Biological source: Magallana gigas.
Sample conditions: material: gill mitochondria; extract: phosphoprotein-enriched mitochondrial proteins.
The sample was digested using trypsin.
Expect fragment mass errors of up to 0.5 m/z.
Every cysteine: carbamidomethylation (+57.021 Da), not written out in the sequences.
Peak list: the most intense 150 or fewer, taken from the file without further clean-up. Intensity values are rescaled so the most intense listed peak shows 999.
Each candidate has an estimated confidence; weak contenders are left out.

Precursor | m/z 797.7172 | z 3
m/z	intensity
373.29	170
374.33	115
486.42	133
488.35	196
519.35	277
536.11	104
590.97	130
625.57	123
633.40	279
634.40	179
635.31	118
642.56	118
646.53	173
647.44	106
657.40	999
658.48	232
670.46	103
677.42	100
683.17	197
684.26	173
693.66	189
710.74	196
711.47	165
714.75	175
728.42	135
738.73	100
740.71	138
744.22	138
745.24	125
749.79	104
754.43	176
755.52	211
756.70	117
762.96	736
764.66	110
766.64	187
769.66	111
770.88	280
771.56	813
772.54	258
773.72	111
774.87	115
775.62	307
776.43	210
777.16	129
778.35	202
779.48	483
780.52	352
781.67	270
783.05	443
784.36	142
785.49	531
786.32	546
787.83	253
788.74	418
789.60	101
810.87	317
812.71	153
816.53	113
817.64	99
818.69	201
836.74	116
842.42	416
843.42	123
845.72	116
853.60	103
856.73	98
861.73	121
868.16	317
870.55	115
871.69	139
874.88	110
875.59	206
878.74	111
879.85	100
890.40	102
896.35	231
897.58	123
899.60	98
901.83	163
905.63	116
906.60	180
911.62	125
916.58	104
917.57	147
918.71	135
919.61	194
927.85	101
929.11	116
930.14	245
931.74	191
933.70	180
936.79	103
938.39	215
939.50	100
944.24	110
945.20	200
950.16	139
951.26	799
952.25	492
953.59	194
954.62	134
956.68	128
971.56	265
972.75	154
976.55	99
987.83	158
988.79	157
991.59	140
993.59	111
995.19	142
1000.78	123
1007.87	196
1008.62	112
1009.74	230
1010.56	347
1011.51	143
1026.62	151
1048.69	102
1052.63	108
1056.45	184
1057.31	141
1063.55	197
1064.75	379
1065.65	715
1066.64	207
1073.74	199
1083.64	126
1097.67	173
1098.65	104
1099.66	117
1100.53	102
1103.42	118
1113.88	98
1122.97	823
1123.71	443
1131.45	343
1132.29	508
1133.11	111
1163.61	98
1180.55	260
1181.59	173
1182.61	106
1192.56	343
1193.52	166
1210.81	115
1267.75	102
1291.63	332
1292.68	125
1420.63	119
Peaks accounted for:
657.40  y6
771.56  y7 +N
842.42  y8 +A
971.56  y9 +E
953.59  y17^2+
373.29  b3 +IMQ
633.40  b5 +IF
1063.55  b9
1192.56  b10 +E
1291.63  b11 +V
646.53  b11^2+
1420.63  b12 +E
775.62  b13^2+ +E
810.87  b14^2+ +A
868.16  b15^2+ +N
916.58  b16^2+ +P
1122.97  b20^2+
754.43  y7-NH3
658.48  y6 isotope
772.54  y7 isotope
843.42  y8 isotope
972.75  y9 isotope
1193.52  b10 isotope
1292.68  b11 isotope
Likeliest peptide: IMQIFSDDIEVEEANPGENLK (near certain, 99%)
Mods: none | Molecular formula: C103H163N25O38S | Calculated mass: 2390.1312 Da | Precursor error: -0.6 ppm | Intensity explained: 24% | Bonds covered: 12 of 20 | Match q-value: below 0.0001